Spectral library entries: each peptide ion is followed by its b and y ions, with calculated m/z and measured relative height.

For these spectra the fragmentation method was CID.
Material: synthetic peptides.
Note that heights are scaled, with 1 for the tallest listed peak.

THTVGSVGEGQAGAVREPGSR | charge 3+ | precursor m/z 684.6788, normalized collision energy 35
220.119 = 0.001 (b4(2+)) / 239.114 = 0.184 (b2) / 262.151 = 0.002 (y2) /
292.145 = 0.003 (b6(2+)) / 319.172 = 0.003 (y3) / 340.162 = 0.041 (b3) /
351.188 = 0.001 (y6(2+)) / 370.190 = 0.003 (b8(2+)) / 416.225 = 0.111 (y4) /
439.230 = 0.028 (b4) / 463.222 = 0.004 (b10(2+)) / 464.752 = 0.007 (y9(2+)) /
496.251 = 0.017 (b5) / 500.270 = 0.011 (y10(2+)) / 527.252 = 0.008 (b11(2+)) /
545.268 = 0.014 (y5) / 564.299 = 0.009 (y11(2+)) / 583.283 = 0.013 (b6) /
591.281 = 0.016 (b13(2+)) / 592.810 = 0.096 (y12(2+)) / 626.799 = 0.026 (b14(2+)) /
657.331 = 0.046 (y13(2+)) / 676.334 = 0.049 (b15(2+)) / 685.842 = 0.006 (y14(2+)) /
701.369 = 0.003 (y6) / 735.376 = 0.035 (y15(2+)) / 739.373 = 0.009 (b8) /
754.384 = 0.012 (b16(2+)) / 778.892 = 0.082 (y16(2+)) / 800.437 = 0.003 (y7) /
807.403 = 0.417 (y17(2+)) / 818.906 = 0.033 (b17(2+)) / 856.937 = 0.574 (y18(2+)) /
867.432 = 0.010 (b18(2+)) / 868.416 = 0.024 (b9) / 871.474 = 0.004 (y8) /
895.943 = 0.008 (b19(2+)) / 907.461 = 1.000 (y19(2+)) / 925.437 = 0.004 (b10) /
928.496 = 0.005 (y9) / 939.459 = 0.030 (b20(2+)) / 975.991 = 0.003 (y20(2+)) /
999.533 = 0.005 (y10) / 1053.496 = 0.003 (b11) / 1124.533 = 0.005 (b12) /
1181.555 = 0.003 (b13) / 1184.613 = 0.001 (y12) / 1252.592 = 0.002 (b14)

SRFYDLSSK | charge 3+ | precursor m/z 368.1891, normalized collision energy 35
122.574 = 0.002 (b2(2+)) / 147.113 = 0.052 (y1) / 161.092 = 0.012 (y3(2+)) /
196.108 = 0.009 (b3(2+)) / 217.634 = 0.211 (y4(2+)) / 234.145 = 0.185 (y2) /
244.140 = 0.104 (b2) / 275.148 = 0.098 (y5(2+)) / 321.177 = 1.000 (y3) /
335.153 = 0.671 (b5(2+)) / 356.679 = 0.108 (y6(2+)) / 391.695 = 0.626 (b6(2+)) /
430.213 = 0.043 (y7(2+)) / 434.261 = 0.370 (y4) / 435.211 = 0.137 (b7(2+)) /
478.727 = 0.035 (b8(2+)) / 508.264 = 0.071 (y8(2+)) / 549.288 = 0.201 (y5) /
554.272 = 0.112 (b4) / 669.299 = 0.227 (b5) / 712.351 = 0.005 (y6) /
782.383 = 0.010 (b6)

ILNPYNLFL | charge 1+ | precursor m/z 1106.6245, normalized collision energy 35
341.218 = 0.016 (b3) / 392.254 = 0.006 (y3) / 438.271 = 0.007 (b4) /
506.297 = 0.011 (y4) / 601.334 = 0.123 (b5) / 669.361 = 0.020 (y5) /
715.377 = 0.242 (b6) / 766.413 = 0.704 (y6) / 828.461 = 0.808 (b7) /
880.456 = 0.305 (y7) / 975.530 = 1.000 (b8) / 993.540 = 0.020 (y8)

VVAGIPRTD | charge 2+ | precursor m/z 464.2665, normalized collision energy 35
134.045 = 0.001 (y1) / 199.144 = 0.313 (b2) / 235.092 = 0.005 (y2) /
244.627 = 0.002 (y4(2+)) / 270.181 = 0.085 (b3) / 301.169 = 0.003 (y5(2+)) /
327.203 = 0.055 (b4) / 329.680 = 0.001 (y6(2+)) / 347.224 = 0.001 (b7(2+)) /
365.198 = 0.119 (y7(2+)) / 391.194 = 0.009 (y3) / 397.748 = 0.015 (b8(2+)) /
414.732 = 0.034 (y8(2+)) / 440.287 = 0.526 (b5) / 488.246 = 0.904 (y4) /
537.340 = 0.005 (b6) / 601.330 = 0.059 (y5) / 658.352 = 0.201 (y6) /
693.441 = 0.006 (b7) / 729.389 = 1.000 (y7) / 794.488 = 0.002 (b8) /
828.457 = 0.011 (y8)

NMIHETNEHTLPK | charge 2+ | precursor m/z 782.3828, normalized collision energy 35
244.166 = 0.241 (y2) / 246.091 = 0.063 (b2) / 357.250 = 0.100 (y3) /
359.175 = 0.212 (b3) / 458.297 = 0.100 (y4) / 470.248 = 0.002 (y8(2+)) /
485.208 = 0.002 (b8(2+)) / 496.234 = 0.199 (b4) / 534.770 = 0.012 (y9(2+)) /
553.738 = 0.048 (b9(2+)) / 595.356 = 0.552 (y5) / 603.299 = 0.942 (y10(2+)) /
604.262 = 0.259 (b10(2+)) / 625.276 = 0.325 (b5) / 659.841 = 0.643 (y11(2+)) /
660.804 = 0.138 (b11(2+)) / 709.330 = 0.087 (b12(2+)) / 724.399 = 0.092 (y6) /
725.361 = 0.121 (y12(2+)) / 726.324 = 0.106 (b6) / 838.442 = 0.163 (y7) /
840.367 = 0.054 (b7) / 939.489 = 0.608 (y8) / 969.409 = 0.209 (b8) /
1068.532 = 0.744 (y9) / 1106.468 = 0.156 (b9) / 1205.591 = 0.992 (y10) /
1207.516 = 0.208 (b10) / 1318.675 = 0.104 (y11) / 1320.600 = 1.000 (b11) /
1417.653 = 0.002 (b12)

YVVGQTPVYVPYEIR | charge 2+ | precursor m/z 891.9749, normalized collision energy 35
263.139 = 0.015 (b2) / 288.203 = 0.022 (y2) / 362.207 = 0.017 (b3) /
417.246 = 0.013 (y3) / 419.229 = 0.007 (b4) / 470.250 = 0.001 (y7(2+)) /
547.287 = 0.052 (b5) / 568.311 = 0.019 (y9(2+)) / 580.309 = 0.014 (y4) /
618.835 = 0.016 (y10(2+)) / 648.335 = 0.189 (b6) / 677.362 = 1.000 (y5) /
682.864 = 0.002 (y11(2+)) / 711.375 = 0.020 (y12(2+)) / 745.388 = 0.018 (b7) /
760.909 = 0.305 (y13(2+)) / 776.430 = 0.208 (y6) / 810.443 = 0.010 (y14(2+)) /
844.456 = 0.075 (b8) / 939.493 = 0.144 (y7) / 1007.520 = 0.088 (b9) /
1038.562 = 0.019 (y8) / 1106.588 = 0.382 (b10) / 1135.615 = 0.815 (y9) /
1203.641 = 0.003 (b11) / 1236.662 = 0.231 (y10) / 1364.721 = 0.027 (y11) /
1366.704 = 0.016 (b12) / 1421.742 = 0.069 (y12) / 1495.747 = 0.012 (b13) /
1520.811 = 0.009 (y13) / 1608.831 = 0.011 (b14)